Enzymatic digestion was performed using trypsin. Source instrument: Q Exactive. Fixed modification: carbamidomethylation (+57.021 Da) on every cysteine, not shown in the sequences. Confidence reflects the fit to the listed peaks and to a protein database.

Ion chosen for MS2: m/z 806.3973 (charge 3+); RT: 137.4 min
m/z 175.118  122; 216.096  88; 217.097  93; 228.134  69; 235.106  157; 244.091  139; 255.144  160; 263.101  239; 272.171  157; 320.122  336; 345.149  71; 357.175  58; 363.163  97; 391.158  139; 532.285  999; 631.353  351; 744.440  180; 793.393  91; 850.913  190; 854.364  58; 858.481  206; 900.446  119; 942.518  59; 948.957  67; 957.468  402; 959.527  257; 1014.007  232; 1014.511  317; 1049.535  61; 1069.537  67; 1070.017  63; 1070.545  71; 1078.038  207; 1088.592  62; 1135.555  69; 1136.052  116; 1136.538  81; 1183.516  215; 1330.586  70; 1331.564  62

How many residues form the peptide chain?
A total of 21 residues.

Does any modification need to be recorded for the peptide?
No reportable modification.

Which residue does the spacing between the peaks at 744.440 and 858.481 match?
The two peaks differ by 114.041; this matches asparagine (N), residue mass 114.043.

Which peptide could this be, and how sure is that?
FGGSVNVDFMEFQTNLVPYPR
Reliability: high, 99%

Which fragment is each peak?
y4 at 532.285; y5 at 631.353; y8 at 959.527; internal-DF at 263.101; y7 at 858.481; y6 at 744.440; y2-NH3 at 255.144; y2 at 272.171; internal-DF-CO at 235.106; y1 at 175.118; y20^2+i at 1136.052; internal-TN at 216.096; y20^2 at 1135.555; internal-NL at 228.134; y18-NH3^2 at 1070.017

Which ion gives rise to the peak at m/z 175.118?
m/z 175.118 is identified as y1, representing the last residue (R), charge 1+.

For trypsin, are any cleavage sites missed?
There are none.

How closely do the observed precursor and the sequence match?
The calculated m/z comes out at 806.3913, for an error of +7.4 ppm.

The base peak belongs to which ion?
The m/z 532.285 peak is y4, meaning the last 4 residues (PYPR), charge 1+.